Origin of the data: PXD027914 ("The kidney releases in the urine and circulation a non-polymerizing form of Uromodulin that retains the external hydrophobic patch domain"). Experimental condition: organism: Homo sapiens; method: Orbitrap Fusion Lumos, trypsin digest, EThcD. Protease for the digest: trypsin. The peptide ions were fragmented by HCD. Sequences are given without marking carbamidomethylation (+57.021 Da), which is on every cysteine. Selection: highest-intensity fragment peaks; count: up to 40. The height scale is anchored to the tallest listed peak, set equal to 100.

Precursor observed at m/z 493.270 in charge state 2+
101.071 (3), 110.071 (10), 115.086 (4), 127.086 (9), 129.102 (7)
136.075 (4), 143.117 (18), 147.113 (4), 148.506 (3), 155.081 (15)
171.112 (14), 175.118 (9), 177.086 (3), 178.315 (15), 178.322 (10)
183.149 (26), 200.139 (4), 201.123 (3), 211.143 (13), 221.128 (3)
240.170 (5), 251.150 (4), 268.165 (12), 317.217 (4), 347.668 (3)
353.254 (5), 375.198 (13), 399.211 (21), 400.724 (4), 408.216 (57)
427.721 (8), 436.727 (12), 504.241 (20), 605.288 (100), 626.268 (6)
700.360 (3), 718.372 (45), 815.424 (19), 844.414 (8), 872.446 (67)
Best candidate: IGPLTEAER
Est. probability: 99%
Molecular formula: C42H72N12O15
Calculated mass: 984.5240 Da
Bonds covered: 7 of 8
Neutral mass: 984.525 Da
Matched peaks:
101.071 (3) (none), 110.071 (10) (none), 115.086 (4) (none), 127.086 (9) (int(GP-CO)), 129.102 (7) (none)
136.075 (4) (none), 143.117 (18) (a2), 147.113 (4) (none), 148.506 (3) (none), 155.081 (15) (int(GP))
171.112 (14) (b2), 175.118 (9) (y1), 177.086 (3) (none), 178.315 (15) (none), 178.322 (10) (none)
183.149 (26) (int(PL-CO)), 200.139 (4) (none), 201.123 (3) (none), 211.143 (13) (int(PL)), 221.128 (3) (none)
240.170 (5) (a3), 251.150 (4) (none), 268.165 (12) (b3), 317.217 (4) (none), 347.668 (3) (none)
353.254 (5) (none), 375.198 (13) (y3), 399.211 (21) (y7-H2O²⁺), 400.724 (4) (none), 408.216 (57) (y7²⁺)
427.721 (8) (y8-H2O²⁺), 436.727 (12) (y8²⁺), 504.241 (20) (y4), 605.288 (100) (y5), 626.268 (6) (none)
700.360 (3) (y6-H2O), 718.372 (45) (y6), 815.424 (19) (y7), 844.414 (8) (none), 872.446 (67) (y8)